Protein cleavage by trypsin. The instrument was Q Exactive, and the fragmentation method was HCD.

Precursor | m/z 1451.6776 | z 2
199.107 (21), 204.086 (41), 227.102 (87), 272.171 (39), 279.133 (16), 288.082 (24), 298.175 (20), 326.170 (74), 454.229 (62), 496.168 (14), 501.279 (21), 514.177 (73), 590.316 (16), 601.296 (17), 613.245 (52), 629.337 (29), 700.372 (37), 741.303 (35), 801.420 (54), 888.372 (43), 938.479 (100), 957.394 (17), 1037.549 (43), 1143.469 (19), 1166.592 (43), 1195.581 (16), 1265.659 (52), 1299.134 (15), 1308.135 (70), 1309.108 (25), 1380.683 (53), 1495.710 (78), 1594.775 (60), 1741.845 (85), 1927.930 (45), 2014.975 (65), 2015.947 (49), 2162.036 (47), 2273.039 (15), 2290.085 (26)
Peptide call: [Carbamidomethyl]-DDPEVQFSWFVDDVEVHTAQTQPR (0.55) or DD[Carbamidomethyl]PEVQFSWFVDDVEVHTAQTQPR (0.10) or D[Carbamidomethyl]DPEVQFSWFVDDVEVHTAQTQPR (0.10)
Too few site-determining ions to place the modification firmly.
Fragment assignments (top candidate): 199.107 [internal-PE-CO] | 227.102 [internal-PE] | 272.171 [y2] | 288.082 [b2] | 326.170 [internal-PEV] | 454.229 [internal-PEVQ] | 496.168 [b4-H2O] | 501.279 [y4] | 514.177 [b4] | 601.296 [internal-PEVQF] | 613.245 [b5] | 629.337 [y5] | 700.372 [y6] | 741.303 [b6] | 801.420 [y7] | 888.372 [b7] | 938.479 [y8] | 957.394 [b8-H2O] | 1037.549 [y9] | 1143.469 [b9-H2O] | 1166.592 [y10] | 1265.659 [y11] | 1299.134 [y22-H2O++] | 1308.135 [y22++] | 1380.683 [y12] | 1495.710 [y13] | 1594.775 [y14] | 1741.845 [y15] | 1927.930 [y16] | 2014.975 [y17] | 2162.036 [y18] | 2273.039 [y19-NH3] | 2290.085 [y19]